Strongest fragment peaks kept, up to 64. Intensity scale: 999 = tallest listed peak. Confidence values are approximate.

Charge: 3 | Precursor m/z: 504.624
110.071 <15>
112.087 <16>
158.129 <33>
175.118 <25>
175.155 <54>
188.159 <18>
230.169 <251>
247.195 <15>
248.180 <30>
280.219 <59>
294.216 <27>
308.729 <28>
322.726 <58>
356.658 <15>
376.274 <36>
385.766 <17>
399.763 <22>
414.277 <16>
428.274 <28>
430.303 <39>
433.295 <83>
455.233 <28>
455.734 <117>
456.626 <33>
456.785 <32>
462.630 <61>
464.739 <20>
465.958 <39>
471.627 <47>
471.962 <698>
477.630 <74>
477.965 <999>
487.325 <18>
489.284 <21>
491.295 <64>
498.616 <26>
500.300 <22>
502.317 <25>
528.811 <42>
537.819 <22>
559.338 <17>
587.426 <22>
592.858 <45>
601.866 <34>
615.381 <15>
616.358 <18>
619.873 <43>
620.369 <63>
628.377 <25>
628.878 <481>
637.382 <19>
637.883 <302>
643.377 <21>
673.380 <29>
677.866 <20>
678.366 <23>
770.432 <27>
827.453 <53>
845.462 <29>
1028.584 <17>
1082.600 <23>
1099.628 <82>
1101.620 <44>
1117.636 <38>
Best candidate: [TMT6plex]-K[TMT6plex]GPGGGS[Phospho]GK[TMT6plex]
ID confidence: confident
Modified residues: a TMT 6/10/11-plex tag on the N-terminus, a TMT 6/10/11-plex tag on K1, phosphorylation on S7 and a TMT 6/10/11-plex tag on K9
Monoisotopic mass: 1510.8477 Da
Cleavages seen: 7 of 8
Protein's organism: Chlamydomonas reinhardtii
Fragment annotation:
110.071 <15> ?
112.087 <16> ?
158.129 <33> ?
175.118 <25> ?
175.155 <54> ?
188.159 <18> ?
230.169 <251> tag ion
247.195 <15> ?
248.180 <30> ?
280.219 <59> ?
294.216 <27> b1 2+
308.729 <28> ?
322.726 <58> b2 2+
356.658 <15> ?
376.274 <36> y1
385.766 <17> ?
399.763 <22> b4 2+
414.277 <16> ?
428.274 <28> b5 2+
430.303 <39> ?
433.295 <83> y2
455.233 <28> ?
455.734 <117> ?
456.626 <33> ?
456.785 <32> b6 2+
462.630 <61> ?
464.739 <20> ?
465.958 <39> ?
471.627 <47> ?
471.962 <698> precursor-H3PO4 3+
477.630 <74> ?
477.965 <999> ?
487.325 <18> ?
489.284 <21> ?
491.295 <64> b7-H3PO4 2+
498.616 <26> precursor-H2O 3+
500.300 <22> ?
502.317 <25> y3-H3PO4
528.811 <42> ?
537.819 <22> ?
559.338 <17> y4-H3PO4
587.426 <22> b1
592.858 <45> ?
601.866 <34> ?
615.381 <15> ?
616.358 <18> y5-H3PO4
619.873 <43> ?
620.369 <63> ?
628.377 <25> ?
628.878 <481> ?
637.382 <19> ?
637.883 <302> ?
643.377 <21> ?
673.380 <29> y6-H3PO4
677.866 <20> ?
678.366 <23> ?
770.432 <27> y7-H3PO4
827.453 <53> y8-H3PO4
845.462 <29> ?
1028.584 <17> ?
1082.600 <23> ?
1099.628 <82> ?
1101.620 <44> ?
1117.636 <38> ?

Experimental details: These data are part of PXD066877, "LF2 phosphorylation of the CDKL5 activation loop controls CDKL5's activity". Derived from Chlamydomonas reinhardtii. Sample details: method: TMT 6-plex, Q Exactive Plus. Enzymatic digestion was performed using trypsin. Frag. method: HCD.